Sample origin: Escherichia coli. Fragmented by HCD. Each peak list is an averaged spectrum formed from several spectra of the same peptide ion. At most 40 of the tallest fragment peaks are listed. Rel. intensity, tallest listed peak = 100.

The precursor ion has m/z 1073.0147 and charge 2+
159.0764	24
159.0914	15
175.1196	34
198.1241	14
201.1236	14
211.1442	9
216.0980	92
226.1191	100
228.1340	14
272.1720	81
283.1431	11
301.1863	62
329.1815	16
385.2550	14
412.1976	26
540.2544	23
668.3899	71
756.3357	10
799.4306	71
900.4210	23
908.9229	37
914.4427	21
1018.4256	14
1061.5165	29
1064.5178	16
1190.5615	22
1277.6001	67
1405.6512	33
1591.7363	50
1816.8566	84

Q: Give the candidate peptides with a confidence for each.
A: SAGIPQWQSEFDMPWIPR
How sure: 99%

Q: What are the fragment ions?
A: b2 = 159.0764, imm. W = 159.0914, y1 = 175.1196, internal PQ-CO = 198.1241, internal IP = 211.1442, b3 = 216.0980, internal PQ = 226.1191, y2 = 272.1720, a4 = 301.1863, b4 = 329.1815, y3 = 385.2550, internal PQW = 412.1976, internal PQWQ = 540.2544, y5 = 668.3899, internal PQWQSE = 756.3357, y6 = 799.4306, y14-NH3(2+) = 900.4210, y14(2+) = 908.9229, y7 = 914.4427, y8 = 1061.5165, parent-NH3(2+) = 1064.5178, y9 = 1190.5615, y10 = 1277.6001, y11 = 1405.6512, y12 = 1591.7363, y14 = 1816.8566

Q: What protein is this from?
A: NADH-quinone oxidoreductase subunit M (nuoM, P0AFE8), residues 57 to 74.

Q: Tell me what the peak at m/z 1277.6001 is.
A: m/z 1277.6001 is assigned as y10, that is, the last 10 residues (SEFDMPWIPR), charge 1+.